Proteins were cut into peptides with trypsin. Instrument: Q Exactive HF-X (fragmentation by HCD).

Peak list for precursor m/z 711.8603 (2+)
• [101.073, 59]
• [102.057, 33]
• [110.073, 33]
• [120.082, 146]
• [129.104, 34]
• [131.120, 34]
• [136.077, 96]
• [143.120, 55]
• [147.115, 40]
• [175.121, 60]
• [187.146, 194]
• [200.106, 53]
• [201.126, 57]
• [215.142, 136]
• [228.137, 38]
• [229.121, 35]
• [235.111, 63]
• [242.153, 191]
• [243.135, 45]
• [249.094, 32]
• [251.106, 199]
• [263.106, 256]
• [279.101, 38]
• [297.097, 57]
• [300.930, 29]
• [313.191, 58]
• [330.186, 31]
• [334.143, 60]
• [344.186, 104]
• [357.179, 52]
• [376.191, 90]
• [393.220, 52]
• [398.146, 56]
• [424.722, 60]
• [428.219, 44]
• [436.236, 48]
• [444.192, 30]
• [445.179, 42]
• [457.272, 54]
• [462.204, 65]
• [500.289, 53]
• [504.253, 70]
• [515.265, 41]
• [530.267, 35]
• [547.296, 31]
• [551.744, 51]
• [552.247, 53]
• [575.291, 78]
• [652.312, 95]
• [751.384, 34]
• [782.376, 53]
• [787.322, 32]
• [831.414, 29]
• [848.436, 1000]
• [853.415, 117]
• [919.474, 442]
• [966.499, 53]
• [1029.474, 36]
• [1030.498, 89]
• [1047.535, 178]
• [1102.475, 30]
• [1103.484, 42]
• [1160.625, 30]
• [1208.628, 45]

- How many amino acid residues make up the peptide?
  Number of residues: 12.

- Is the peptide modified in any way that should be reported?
  No, nothing to report.

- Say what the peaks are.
  175.121 = y(1), 436.236 = y(3), 652.312 = y(5), 751.384 = y(6), 848.436 = y(7), 424.722 = y(7)^2, 919.474 = y(8), 1047.535 = y(9), 1160.625 = y(10), 263.106 = b(2), 376.191 = b(3), 504.253 = b(4), 575.291 = b(5), 831.414 = y(7)-NH3, 515.265 = y(9)-H2O^2, 235.111 = a(2), 547.296 = a(5), 200.106 = int(QA), 201.126 = int(DI-CO), 229.121 = int(DI), 242.153 = int(IQ), 313.191 = int(IQA), 357.179 = int(DIQ), 428.219 = int(DIQA), 101.073 = imm(Q), 102.057 = imm(E), 120.082 = imm(F)

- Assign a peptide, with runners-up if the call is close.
  FDIQAPVSEFNR
Certainty: very high
Apparently also in the isolation window: TIELIASENFASK (2+, m/z 711.89): 147.115 = y(1), 215.142 = b(2), 344.186 = b(3), 457.272 = b(4), 782.376 = y(7), 853.415 = y(8), 966.499 = y(9), 1208.628 = y(11)